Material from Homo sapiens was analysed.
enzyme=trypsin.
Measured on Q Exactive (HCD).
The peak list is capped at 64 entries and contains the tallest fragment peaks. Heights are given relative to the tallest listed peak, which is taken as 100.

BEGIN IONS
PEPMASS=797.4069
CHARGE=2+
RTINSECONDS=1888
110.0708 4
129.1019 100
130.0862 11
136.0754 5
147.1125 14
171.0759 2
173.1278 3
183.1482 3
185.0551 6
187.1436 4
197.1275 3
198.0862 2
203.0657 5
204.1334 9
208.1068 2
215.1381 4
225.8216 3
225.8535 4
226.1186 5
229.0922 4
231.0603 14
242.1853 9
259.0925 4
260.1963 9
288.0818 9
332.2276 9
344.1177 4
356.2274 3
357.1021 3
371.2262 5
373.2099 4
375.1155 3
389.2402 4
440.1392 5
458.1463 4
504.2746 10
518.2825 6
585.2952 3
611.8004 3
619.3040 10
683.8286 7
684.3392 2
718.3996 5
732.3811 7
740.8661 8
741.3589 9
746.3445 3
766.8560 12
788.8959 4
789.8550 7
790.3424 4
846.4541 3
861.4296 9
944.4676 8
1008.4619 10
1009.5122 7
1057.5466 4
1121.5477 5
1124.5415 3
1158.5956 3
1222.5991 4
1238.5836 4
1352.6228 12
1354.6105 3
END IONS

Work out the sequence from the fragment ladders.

Since the precursor at m/z 797.4069 has charge 2+, its neutral mass is 1592.799 Da.

y series | from C-terminus | start H2O + H+ (19.018):
y1 147.1125: +128.0947 = K
y2 260.1963: +113.0838 = L/I
y3 389.2402: +129.0439 = E
y4 518.2825: +129.0423 = E
y6 718.3996: +200.1171 = a mass that would fit L/I + S, or T + V
y7 846.4541: +128.0545 = Q
y8 1009.5122: +163.0581 = Y
y9 1124.5415: +115.0293 = D
y10 1238.5836: +114.0421 = N
y11 1352.6228: +114.0392 = N
Gap from the last y ion to MH+: 241.18 = a mass that would fit K + L/I

b ladder (N-terminus first), start = proton (1.007):
b2 242.1853: +241.1780 = a mass that would fit K + L/I
b3 356.2274: +114.0421 = N
b5 585.2952: +229.0678 = a mass that would fit D + N

What the steps support is <gap 241.1780>NNDYQ<gap 200.1171>EELK; they leave the rest open. Each L may be isoleucine.

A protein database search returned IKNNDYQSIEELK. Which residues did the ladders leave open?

- IK: calculated 241.179, observed 241.1780
- SI: calculated 200.116, observed 200.1171
Its calculated mass is 1592.805 Da, and the precursor gives 1592.799.

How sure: 0.99
Interpreted peaks: 129.10 y1-H2O; 130.09 y1-NH3; 136.08 imm Y; 147.11 y1; 242.19 b2; 260.20 y2; 344.12 internal NND; 356.23 b3; 371.23 y3-H2O; 389.24 y3; 518.28 y4; 585.30 b5; 718.40 y6; 740.87 y12++; 788.90 p-NH3++; 846.45 y7; 1009.51 y8; 1124.54 y9; 1238.58 y10; 1352.62 y11